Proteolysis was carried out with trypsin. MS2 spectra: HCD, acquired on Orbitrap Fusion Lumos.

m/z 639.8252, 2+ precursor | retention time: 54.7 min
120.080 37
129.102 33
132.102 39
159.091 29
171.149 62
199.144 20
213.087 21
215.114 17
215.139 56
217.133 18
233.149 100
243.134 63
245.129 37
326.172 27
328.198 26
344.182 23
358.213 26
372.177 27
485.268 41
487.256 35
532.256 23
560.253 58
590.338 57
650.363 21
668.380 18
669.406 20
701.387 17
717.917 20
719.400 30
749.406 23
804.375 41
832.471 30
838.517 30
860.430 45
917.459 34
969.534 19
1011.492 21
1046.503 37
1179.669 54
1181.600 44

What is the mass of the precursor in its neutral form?
Mass (neutral) 1277.636 Da, computed as (m/z − 1.00728) × 2.

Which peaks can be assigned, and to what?
y1: 132.102
y2: 233.149
y6: 719.400
b5: 560.253
b7: 804.375
b8: 917.459
b9: 1046.503
y2-18: 215.139
y3-18: 344.182
y6-18: 701.387
a5: 532.256
internal PFL: 358.213
internal PFLE: 487.256
immonium F: 120.080

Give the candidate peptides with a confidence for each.
GKDC[+57.0215]VPFLETL (confidence 0.99)

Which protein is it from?
Aminomethyltransferase, mitochondrial (GDCST, O65396), residues 94 to 104 (shared; other genes: 1).

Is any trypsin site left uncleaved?
1: after K2.